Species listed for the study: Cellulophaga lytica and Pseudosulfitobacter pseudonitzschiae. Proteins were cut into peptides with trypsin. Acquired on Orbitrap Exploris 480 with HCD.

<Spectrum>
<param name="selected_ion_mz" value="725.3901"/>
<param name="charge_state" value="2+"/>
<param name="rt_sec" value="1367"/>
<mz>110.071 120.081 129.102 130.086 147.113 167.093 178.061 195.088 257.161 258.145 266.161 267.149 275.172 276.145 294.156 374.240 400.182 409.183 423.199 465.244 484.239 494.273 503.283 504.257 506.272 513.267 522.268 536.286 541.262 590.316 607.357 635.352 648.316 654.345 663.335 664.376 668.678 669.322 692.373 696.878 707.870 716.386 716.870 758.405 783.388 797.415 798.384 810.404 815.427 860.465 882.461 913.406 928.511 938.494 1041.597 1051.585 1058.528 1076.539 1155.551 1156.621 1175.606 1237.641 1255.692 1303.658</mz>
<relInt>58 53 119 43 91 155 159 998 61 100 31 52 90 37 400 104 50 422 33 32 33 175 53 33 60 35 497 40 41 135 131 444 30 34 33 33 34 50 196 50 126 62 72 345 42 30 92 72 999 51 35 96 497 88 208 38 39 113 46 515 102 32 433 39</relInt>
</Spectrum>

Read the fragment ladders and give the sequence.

A neutral mass of 1448.766 Da follows from the precursor at m/z 725.3901 with charge 2+.

y series | from C-terminus | start H2O + H+ (19.018):
y1 147.113: +128.095 = K
y2 275.172: +128.059 = Q
y3 374.240: +99.068 = V
y4 503.283: +129.043 = E
y5 590.316: +87.033 = S
y7 758.405: +168.089 = perhaps A + P (order unknown)
y8 815.427: +57.022 = G
y9 928.511: +113.084 = L/I
y10 1041.597: +113.086 = L/I
y11 1156.621: +115.024 = D
y12 1255.692: +99.071 = V
From the last y ion to the intact peptide (MH+): 194.08 = perhaps G + H (order unknown)

b ladder as read from the N-terminus, with a proton (1.007) as the base:
b2 195.088: +194.081 = perhaps G + H (order unknown)
b3 294.156: +99.068 = V
b4 409.183: +115.027 = D
b5 522.268: +113.085 = L/I
b6 635.352: +113.084 = L/I
b7 692.373: +57.021 = G
b9 860.465: +168.092 = perhaps A + P (order unknown)
b11 1076.539: +216.074 = perhaps C + L/I, or D + T, or E + S (order unknown)
b12 1175.606: +99.067 = V
b13 1303.658: +128.052 = Q
From the last b ion to the whole peptide (MH+, less water): 128.10 = K

These steps get as far as (194.081 Da)VDLLG(168.092 Da)SEVQK, leaving the gaps open. Each L may be isoleucine.

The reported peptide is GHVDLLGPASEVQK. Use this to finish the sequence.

GH accounts for the 194.081 gap (calc. 194.080).
PA accounts for the 168.092 gap (calc. 168.090).
Its calculated mass is 1448.762 Da, and the precursor gives 1448.766.

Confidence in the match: near certain, 99%
Peak annotations:
| m/z | ion |
|---|---|
| 110.07 | Imm-H |
| 129.10 | y1-H2O |
| 130.09 | y1-NH3 |
| 147.11 | y1 |
| 167.09 | a2 |
| 195.09 | b2 |
| 257.16 | y2-H2O |
| 258.15 | y2-NH3 |
| 266.16 | a3 |
| 275.17 | y2 |
| 276.15 | b3-H2O |
| 294.16 | b3 |
| 374.24 | y3 |
| 409.18 | b4 |
| 465.24 | b10-H2O^2 |
| 484.24 | int. PASEV |
| 494.27 | a5 |
| 503.28 | y4 |
| 504.26 | b5-H2O |
| 522.27 | b5 |
| 590.32 | y5 |
| 607.36 | a6 |
| 635.35 | b6 |
| 664.38 | a7 |
| 692.37 | b7 |
| 696.88 | y13^2 |
| 716.39 | precursor-H2O^2 |
| 716.87 | precursor-NH3^2 |
| 758.41 | y7 |
| 797.42 | y8-H2O |
| 815.43 | y8 |
| 860.47 | b9 |
| 928.51 | y9 |
| 1041.60 | y10 |
| 1058.53 | b11-H2O |
| 1076.54 | b11 |
| 1156.62 | y11 |
| 1175.61 | b12 |
| 1255.69 | y12 |
| 1303.66 | b13 |